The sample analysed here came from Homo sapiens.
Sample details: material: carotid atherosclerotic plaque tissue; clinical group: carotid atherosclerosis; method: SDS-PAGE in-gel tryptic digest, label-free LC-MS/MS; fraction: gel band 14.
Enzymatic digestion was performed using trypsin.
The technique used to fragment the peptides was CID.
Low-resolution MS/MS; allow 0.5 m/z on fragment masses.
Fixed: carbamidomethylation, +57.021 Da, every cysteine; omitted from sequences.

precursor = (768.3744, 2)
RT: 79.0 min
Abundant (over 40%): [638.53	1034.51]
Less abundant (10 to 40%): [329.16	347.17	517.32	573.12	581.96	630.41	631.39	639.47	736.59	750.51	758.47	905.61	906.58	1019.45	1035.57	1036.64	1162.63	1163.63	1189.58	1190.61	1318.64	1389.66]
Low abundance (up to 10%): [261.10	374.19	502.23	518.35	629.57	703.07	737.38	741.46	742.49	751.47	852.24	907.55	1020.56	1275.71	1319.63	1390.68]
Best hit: MELQEM[Oxidation]QLK[Acetyl]EAK (prob. 45%) / MEIQEM[Oxidation]QLK[Acetyl]EAK (prob. 45%)
Neutral mass: 1534.734 Da
What each peak is, assuming the first: 347.17 y3, 517.32 y4, 630.41 y5, 758.47 y6, 905.61 y7, 1034.51 y8, 1162.63 y9, 581.96 y9^2, 1275.71 y10, 638.53 y10^2, 703.07 y11^2, 261.10 b2, 374.19 b3, 502.23 b4, 1019.45 b8, 1189.58 b9, 1318.64 b10, 1389.66 b11, 329.16 y3-18, 741.46 y6-17, 629.57 y10-18^2, 518.35 y4 13C, 1020.56 b8 13C, 1035.57 y8 13C, 1163.63 y9 13C, 1190.61 b9 13C, 1319.63 b10 13C, 1390.68 b11 13C